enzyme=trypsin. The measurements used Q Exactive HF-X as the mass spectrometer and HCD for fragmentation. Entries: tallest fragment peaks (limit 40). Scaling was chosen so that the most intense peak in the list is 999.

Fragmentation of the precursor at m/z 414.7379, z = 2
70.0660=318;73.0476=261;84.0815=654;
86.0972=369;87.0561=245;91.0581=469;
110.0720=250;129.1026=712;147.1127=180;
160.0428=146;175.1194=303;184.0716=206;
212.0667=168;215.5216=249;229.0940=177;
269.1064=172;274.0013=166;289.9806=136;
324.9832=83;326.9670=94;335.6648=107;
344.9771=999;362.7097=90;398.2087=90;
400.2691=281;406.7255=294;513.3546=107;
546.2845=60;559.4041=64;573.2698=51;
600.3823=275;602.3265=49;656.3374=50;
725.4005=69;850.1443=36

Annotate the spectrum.
m/z 70.0660: imm P
m/z 84.0815: imm K-NH3
m/z 86.0972: imm L/I
m/z 87.0561: a1
m/z 129.1026: y1-H2O
m/z 147.1127: y1
m/z 212.0667: b2-NH3
m/z 229.0940: b2
m/z 400.2691: y3
m/z 513.3546: y4
m/z 600.3823: y5

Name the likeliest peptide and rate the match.
NNSLPRK 95%

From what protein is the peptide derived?
Integrator complex subunit 3 (Ints3, Q7TPD0), residues 897 to 903.

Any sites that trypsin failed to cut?
1 missed, following R6.

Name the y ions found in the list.
y1, y3, y4 and y5.